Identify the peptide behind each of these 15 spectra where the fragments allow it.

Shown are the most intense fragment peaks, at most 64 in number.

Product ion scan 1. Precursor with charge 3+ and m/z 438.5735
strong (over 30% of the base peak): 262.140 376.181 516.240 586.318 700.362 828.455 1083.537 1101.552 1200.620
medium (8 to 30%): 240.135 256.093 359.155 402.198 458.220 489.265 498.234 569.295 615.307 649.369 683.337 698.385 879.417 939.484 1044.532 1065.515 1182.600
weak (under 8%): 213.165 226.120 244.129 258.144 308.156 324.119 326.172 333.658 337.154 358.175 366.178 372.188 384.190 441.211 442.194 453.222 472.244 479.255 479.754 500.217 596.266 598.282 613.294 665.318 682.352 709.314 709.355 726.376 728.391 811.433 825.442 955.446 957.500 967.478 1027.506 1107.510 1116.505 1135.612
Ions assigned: internal-EK-H2O (240.14); y2-H2O (244.13); internal-EK (258.14); y2 (262.14); y3-H2O (358.18); y3-NH3 (359.16); internal-EKN (372.19); y3 (376.18); internal-GSEK (402.20); y4-NH3 (472.24); y8(2+) (479.26); y4 (489.27); y5-NH3 (569.30); y5 (586.32); y6-H2O (682.35); y6-NH3 (683.34); y6 (700.36); b7 (728.39); y7-NH3 (811.43); b8 (825.44); y7 (828.46); y8-H2O (939.48); y8 (957.50); y9-NH3 (1027.51); y9 (1044.53); y10-H2O (1083.54); y10 (1101.55); y11-H2O (1182.60); y11 (1200.62)
First choice: LVGSEKNPLNDK
Posterior probability: 0.99
Calculated monoisotopic mass: 1312.6987 Da

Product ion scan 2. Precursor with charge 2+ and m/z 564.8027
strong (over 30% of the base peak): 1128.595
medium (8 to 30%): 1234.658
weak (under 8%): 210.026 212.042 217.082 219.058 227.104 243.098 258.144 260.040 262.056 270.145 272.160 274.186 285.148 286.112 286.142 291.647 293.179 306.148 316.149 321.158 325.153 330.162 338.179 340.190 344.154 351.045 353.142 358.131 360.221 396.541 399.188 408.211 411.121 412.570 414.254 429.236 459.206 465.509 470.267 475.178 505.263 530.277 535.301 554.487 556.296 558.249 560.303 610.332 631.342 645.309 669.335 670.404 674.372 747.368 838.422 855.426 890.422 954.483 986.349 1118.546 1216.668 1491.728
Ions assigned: y2 (274.19); b3 (459.21); prec-NH3(2+) (556.30); b5 (669.34); y5 (670.40); b6 (855.43); b7 (954.48); prec (1128.60)
First choice: (ac)-MERPLWVR
Posterior probability: 0.90
Calculated monoisotopic mass: 1127.5910 Da

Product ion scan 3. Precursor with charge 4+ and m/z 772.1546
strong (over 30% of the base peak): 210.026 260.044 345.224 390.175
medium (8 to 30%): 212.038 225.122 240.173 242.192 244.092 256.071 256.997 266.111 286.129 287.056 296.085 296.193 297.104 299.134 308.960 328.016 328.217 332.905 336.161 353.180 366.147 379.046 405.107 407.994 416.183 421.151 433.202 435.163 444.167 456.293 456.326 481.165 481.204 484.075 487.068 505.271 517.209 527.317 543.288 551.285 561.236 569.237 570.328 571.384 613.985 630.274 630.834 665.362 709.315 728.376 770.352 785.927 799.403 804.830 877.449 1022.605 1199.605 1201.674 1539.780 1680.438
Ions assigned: y3 (345.22); b3 (390.18); y5 (571.38)
First choice: FQNIDSGNVPTISGVNEISSNNNILLGLR
Posterior probability: 0.60

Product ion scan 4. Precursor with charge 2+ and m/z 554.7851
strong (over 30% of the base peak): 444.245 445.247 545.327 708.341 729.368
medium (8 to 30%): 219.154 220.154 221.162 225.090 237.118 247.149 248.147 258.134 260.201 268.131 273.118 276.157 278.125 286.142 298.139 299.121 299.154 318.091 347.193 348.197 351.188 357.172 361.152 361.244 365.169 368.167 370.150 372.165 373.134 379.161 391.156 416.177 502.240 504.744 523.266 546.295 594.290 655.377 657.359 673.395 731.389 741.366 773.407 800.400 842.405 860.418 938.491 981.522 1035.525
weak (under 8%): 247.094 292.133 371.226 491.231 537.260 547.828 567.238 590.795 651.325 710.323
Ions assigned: y2 (260.20); b3 (273.12); y3 (361.24); y5 (545.33); y6-H2O (655.38); y6 (673.40)
First choice: GNTYQPSTLK
Posterior probability: 0.98
Calculated monoisotopic mass: 1107.5560 Da

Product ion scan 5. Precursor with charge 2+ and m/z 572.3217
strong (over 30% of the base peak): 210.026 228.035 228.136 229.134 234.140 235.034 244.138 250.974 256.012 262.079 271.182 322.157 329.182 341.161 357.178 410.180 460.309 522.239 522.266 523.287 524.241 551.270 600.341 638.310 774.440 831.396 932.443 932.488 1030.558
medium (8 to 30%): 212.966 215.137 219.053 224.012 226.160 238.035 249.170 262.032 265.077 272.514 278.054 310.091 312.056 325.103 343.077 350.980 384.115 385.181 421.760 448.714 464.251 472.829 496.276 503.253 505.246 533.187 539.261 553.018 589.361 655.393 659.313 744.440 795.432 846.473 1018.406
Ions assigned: b3 (228.14); y4 (460.31); y5 (589.36); y7 (774.44); y11 (1030.56)
First choice: LGGAANAEILSK
Posterior probability: 0.90
Calculated monoisotopic mass: 1142.6295 Da

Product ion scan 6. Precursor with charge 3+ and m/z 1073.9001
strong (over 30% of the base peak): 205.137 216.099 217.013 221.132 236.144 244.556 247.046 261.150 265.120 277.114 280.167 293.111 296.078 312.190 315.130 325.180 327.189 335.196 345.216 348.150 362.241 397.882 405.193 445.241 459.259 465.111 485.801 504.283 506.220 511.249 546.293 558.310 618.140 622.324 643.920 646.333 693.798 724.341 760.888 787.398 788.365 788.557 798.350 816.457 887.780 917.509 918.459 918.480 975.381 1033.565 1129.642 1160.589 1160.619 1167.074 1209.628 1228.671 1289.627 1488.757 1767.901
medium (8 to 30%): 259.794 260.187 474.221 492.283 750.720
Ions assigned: internal-TPL (312.19); y3 (345.22); y8(2+) (459.26); y4 (492.28); y7 (816.46); y8 (917.51); b8 (918.46); b10 (1160.59); y10 (1209.63); b11 (1289.63); b16-NH3 (1767.90)
First choice: RPVSSEYVLEEPTPLSLLEYTPQVFPTK
Posterior probability: 0.90
Calculated monoisotopic mass: 3218.6751 Da

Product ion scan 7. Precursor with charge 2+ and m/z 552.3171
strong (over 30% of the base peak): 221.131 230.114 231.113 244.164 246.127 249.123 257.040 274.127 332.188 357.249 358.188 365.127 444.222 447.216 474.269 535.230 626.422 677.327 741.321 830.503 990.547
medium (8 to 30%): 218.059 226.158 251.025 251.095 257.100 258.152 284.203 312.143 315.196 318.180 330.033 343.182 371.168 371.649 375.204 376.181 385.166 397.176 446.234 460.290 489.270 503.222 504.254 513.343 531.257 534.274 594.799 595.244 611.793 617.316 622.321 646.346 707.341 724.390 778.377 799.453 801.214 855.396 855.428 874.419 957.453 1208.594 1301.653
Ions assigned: y2 (244.16); a2 (246.13); b2 (274.13); internal-GFL (318.18); y3 (357.25); internal-C(cam)GF (365.13); internal-GFLG (375.20); y5 (513.34); y6 (626.42); y8 (830.50); y9 (990.55)
First choice: LC(cam)GFLGVLPK
Posterior probability: 0.99
Calculated monoisotopic mass: 1102.6209 Da

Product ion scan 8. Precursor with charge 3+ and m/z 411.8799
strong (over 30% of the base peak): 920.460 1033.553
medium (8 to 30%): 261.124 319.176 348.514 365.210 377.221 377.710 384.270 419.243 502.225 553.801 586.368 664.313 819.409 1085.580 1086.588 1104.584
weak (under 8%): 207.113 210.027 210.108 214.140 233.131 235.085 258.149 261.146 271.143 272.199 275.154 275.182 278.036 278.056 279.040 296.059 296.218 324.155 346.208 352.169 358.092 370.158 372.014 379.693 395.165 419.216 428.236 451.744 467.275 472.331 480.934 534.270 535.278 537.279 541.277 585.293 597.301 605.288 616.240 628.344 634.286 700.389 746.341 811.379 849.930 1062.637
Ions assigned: y3 (419.24); internal-TRED (502.23); y4 (534.27); y6 (819.41); y7 (920.46); y8 (1033.55); y9 (1104.58)
First choice: EAITREDMIR
Posterior probability: 0.98
Calculated monoisotopic mass: 1232.6183 Da

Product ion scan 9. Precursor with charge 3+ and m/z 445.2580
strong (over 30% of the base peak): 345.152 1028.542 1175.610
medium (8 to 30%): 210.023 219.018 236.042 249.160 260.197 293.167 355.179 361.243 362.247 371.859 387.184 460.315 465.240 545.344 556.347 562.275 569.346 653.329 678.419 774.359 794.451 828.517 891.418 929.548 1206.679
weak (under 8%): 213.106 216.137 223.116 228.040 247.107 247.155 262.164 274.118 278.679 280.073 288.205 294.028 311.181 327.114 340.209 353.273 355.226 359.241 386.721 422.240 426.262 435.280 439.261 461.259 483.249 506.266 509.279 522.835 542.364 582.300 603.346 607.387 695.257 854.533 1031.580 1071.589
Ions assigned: b2-H2O (274.12); prec-H2O(3+) (439.26); b4 (506.27); y10(2+) (603.35); y7 (828.52); y8 (929.55)
First choice: QYLTVTSPLRR
Posterior probability: 0.90
Calculated monoisotopic mass: 1332.7514 Da

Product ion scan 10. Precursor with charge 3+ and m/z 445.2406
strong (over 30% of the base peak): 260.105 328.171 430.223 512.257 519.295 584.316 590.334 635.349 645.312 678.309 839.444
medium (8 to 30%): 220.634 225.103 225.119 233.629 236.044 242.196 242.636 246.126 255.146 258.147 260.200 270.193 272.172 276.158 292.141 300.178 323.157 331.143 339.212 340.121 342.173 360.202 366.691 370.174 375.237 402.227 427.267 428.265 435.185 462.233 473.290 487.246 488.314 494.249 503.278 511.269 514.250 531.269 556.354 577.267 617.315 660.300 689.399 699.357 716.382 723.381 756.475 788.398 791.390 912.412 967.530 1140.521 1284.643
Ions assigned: a2 (242.20); y2 (260.20); b2 (270.19); b5(2+) (323.16); internal-AVC(cam) (331.14); y7(2+) (402.23); b3 (430.22); a4 (503.28); b4-NH3 (514.25); y4 (519.30); b4 (531.27); y5 (590.33); a5 (617.32); b5 (645.31); y6 (689.40)
First choice: RLC(cam)TNVAVC(cam)IK
Posterior probability: 0.99
Calculated monoisotopic mass: 1332.7006 Da

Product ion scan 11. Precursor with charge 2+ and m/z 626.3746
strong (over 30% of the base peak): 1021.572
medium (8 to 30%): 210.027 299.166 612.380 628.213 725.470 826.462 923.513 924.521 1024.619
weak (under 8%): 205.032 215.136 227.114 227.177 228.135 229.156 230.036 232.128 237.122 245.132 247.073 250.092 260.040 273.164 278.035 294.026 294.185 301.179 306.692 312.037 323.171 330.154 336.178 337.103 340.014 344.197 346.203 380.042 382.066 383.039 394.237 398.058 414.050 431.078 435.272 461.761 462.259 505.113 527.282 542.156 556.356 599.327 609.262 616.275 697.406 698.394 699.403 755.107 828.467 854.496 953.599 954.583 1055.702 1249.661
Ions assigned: b2 (228.14); b3 (299.17); y6(2+) (306.69); b5 (527.28); y6 (612.38); y7 (725.47); y8 (854.50); y10 (1024.62)
First choice: NLAVELGPLGIR
Posterior probability: 0.90
Calculated monoisotopic mass: 1250.7347 Da

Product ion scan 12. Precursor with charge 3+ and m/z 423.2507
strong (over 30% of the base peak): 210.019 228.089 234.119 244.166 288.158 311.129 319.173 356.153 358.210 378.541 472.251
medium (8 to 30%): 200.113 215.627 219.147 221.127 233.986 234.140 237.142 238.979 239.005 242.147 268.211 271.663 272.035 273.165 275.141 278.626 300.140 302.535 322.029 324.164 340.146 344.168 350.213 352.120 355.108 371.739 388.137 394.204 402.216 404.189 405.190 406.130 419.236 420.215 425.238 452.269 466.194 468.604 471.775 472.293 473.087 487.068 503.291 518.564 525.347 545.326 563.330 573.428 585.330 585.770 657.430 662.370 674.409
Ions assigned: y2 (244.17); y3 (358.21); y4 (472.25); y5 (585.33)
First choice: NLTQLIINNPK
Posterior probability: 0.90
Calculated monoisotopic mass: 1266.7296 Da

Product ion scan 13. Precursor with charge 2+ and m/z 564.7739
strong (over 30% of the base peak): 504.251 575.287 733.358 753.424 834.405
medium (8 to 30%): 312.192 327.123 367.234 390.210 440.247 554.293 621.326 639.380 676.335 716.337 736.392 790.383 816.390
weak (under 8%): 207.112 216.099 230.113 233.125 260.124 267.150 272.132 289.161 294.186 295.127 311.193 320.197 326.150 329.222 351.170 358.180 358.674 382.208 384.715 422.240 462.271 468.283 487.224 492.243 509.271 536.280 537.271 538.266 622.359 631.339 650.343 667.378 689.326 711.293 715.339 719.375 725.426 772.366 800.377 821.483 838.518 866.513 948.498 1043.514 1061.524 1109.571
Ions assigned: b2 (216.10); y3 (351.17); b4 (492.24); b6-H2O (689.33); y7 (800.38)
First choice: NTIYQSAM(ox)GK
Posterior probability: 0.90
Calculated monoisotopic mass: 1127.5281 Da

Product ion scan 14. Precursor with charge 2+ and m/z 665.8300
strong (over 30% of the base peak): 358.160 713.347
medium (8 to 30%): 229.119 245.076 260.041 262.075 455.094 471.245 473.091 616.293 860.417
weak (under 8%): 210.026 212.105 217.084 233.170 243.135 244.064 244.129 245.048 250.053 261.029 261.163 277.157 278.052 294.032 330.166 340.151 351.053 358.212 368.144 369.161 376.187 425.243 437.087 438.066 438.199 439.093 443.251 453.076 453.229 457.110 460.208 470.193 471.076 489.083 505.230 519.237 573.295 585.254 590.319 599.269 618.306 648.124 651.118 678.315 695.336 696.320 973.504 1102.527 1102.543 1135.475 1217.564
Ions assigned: internal-PN (212.11); b2 (229.12); internal-EL (243.14); internal-DE (245.08); a3 (330.17); b3-H2O (340.15); b3 (358.16); internal-LFP (358.21); internal-PPNE (438.20); a4 (443.25); b4-H2O (453.23); b4 (471.25); internal-DELF (505.23); y4 (519.24); a5 (590.32); y5-NH3 (599.27); y5 (616.29); b5 (618.31); y6-H2O (695.34); y6-NH3 (696.32); y6 (713.35); y7 (860.42); y8 (973.50); y9 (1102.54); y10 (1217.56)
First choice: IDELFPPNEEK
Posterior probability: 0.99
Calculated monoisotopic mass: 1329.6452 Da

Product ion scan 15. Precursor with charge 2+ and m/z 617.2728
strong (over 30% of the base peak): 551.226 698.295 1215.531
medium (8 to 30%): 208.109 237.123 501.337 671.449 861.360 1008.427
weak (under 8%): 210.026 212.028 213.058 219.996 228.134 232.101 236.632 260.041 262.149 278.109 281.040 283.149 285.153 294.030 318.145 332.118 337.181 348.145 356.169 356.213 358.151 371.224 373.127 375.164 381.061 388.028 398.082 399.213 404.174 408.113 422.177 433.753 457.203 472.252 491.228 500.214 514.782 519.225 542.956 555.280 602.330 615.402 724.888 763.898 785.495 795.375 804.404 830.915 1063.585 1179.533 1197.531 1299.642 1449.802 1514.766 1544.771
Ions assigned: b2-H2O (208.11); y2 (262.15); y3-H2O (404.17); b4-NH3 (519.23); y4 (551.23); y5 (698.30); y6 (861.36); y7 (1008.43)
First choice: QPFYFEC(cam)SR
Posterior probability: 0.99
Calculated monoisotopic mass: 1232.5284 Da

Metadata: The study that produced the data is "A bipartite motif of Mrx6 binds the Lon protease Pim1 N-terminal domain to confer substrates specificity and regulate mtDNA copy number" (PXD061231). Taxonomy: Saccharomyces cerevisiae. enzyme=trypsin. Spectrometer: impact II. Charge deconvolution was applied to those fragments whose charge was readable.